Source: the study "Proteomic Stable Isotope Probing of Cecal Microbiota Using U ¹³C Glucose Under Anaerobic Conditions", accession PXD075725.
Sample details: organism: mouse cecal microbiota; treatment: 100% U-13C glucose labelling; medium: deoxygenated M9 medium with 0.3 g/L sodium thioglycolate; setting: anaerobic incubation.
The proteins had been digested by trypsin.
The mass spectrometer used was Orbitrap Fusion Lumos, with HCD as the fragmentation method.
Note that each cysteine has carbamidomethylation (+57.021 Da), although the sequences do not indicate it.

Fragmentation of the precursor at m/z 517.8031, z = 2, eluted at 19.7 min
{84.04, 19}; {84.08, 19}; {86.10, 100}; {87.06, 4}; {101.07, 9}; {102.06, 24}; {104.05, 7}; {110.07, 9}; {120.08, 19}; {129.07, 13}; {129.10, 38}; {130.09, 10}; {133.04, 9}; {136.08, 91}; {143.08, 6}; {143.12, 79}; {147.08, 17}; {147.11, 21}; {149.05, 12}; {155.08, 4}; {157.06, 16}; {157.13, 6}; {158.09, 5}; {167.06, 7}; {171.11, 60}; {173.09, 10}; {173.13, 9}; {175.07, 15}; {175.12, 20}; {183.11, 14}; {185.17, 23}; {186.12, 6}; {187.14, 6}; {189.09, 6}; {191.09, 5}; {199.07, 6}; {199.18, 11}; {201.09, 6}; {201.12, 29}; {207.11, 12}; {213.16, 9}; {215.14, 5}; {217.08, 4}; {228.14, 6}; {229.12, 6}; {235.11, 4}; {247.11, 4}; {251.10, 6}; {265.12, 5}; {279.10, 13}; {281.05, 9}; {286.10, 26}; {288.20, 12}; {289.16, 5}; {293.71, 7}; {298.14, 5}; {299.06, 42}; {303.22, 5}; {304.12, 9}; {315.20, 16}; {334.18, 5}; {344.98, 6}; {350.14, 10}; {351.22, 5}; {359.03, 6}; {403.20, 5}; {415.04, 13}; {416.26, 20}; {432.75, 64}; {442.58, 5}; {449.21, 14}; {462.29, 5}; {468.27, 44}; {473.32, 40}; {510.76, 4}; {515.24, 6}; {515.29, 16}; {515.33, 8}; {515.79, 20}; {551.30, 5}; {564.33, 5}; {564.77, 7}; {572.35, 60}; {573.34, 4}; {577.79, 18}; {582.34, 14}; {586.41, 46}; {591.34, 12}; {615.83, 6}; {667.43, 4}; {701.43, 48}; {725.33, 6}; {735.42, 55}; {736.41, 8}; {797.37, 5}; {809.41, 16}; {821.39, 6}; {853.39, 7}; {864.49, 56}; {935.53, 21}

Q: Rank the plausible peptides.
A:
1. VAYDLGLRK: secure

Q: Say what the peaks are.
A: 84.08 -> immonium K-NH3, 86.10 -> immonium L/I, 129.10 -> y1-H2O, 130.09 -> y1-NH3, 136.08 -> immonium Y, 143.12 -> a2, 147.11 -> y1, 171.11 -> b2, 201.12 -> int(DL-CO), 207.11 -> int(AY-CO), 229.12 -> int(DL), 235.11 -> int(AY), 251.10 -> int(YD-CO), 279.10 -> int(YD), 293.71 -> y5^2+, 303.22 -> y2, 334.18 -> b3, 350.14 -> int(AYD), 351.22 -> y6^2+, 432.75 -> y7^2+, 449.21 -> b4, 468.27 -> y8^2+, 473.32 -> y4, 586.41 -> y5, 701.43 -> y6, 864.49 -> y7, 935.53 -> y8
Probable second peptide in the scan: LRAPGSIGACSYPAK/3 at m/z 516.60, with 315.20 -> y3, 582.34 -> b6, 725.33 -> y6, 853.39 -> y8